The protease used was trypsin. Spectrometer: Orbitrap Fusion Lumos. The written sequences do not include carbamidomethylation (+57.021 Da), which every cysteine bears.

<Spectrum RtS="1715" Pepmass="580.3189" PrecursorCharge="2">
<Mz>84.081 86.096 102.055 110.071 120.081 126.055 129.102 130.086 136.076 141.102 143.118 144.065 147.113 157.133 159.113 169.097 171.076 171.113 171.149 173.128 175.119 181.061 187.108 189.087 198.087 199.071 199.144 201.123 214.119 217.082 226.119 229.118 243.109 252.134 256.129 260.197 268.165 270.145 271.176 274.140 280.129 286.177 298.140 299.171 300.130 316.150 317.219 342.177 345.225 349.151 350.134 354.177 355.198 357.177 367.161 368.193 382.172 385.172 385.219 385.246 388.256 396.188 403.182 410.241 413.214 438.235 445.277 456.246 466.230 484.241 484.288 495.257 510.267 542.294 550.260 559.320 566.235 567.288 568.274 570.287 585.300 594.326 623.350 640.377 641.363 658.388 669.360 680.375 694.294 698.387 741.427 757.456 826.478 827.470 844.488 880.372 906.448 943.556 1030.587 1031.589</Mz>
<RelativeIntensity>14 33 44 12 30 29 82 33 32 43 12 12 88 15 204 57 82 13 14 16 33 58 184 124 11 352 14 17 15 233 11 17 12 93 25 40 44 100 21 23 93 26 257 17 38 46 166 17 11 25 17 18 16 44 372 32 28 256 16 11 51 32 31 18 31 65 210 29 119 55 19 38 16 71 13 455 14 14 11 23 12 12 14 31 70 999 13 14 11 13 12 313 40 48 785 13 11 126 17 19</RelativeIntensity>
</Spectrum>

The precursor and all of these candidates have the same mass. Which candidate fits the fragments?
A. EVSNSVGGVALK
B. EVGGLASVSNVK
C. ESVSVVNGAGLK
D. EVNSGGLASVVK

Answer: C
Matched b and y ion counts: 6 for A, 4 for B, 14 for C and 3 for D.

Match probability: 0.99
Ions assigned: 84.08: K-NH3 immonium | 86.10: L/I immonium | 102.06: a1 | 129.10: y1-H2O | 130.09: y1-NH3 | 143.12: int GL-CO | 147.11: y1 | 159.11: int SV-CO | 169.10: int SV-H2O | 171.11: int GL | 171.15: int VV-CO | 187.11: int SV | 189.09: a2 | 199.07: b2-H2O | 199.14: int VV | 214.12: int VN | 217.08: b2 | 243.11: int NGA | 256.13: int SVS-H2O | 260.20: y2 | 268.17: int VSV-H2O | 274.14: int SVS | 286.18: int VSV | 298.14: b3-H2O | 299.17: int GAGL | 300.13: int NGAG | 316.15: b3 | 317.22: y3 | 342.18: int VNGA | 385.17: b4-H2O | 385.25: int VSVV | 388.26: y4 | 403.18: b4 | 445.28: y5 | 484.24: b5-H2O | 542.29: y6-NH3 | 559.32: y6 | 641.36: y7-NH3 | 658.39: y7 | 757.46: y8 | 826.48: y9-H2O | 827.47: y9-NH3 | 844.49: y9 | 943.56: y10 | 1030.59: y11 | 1031.59: y11 isotope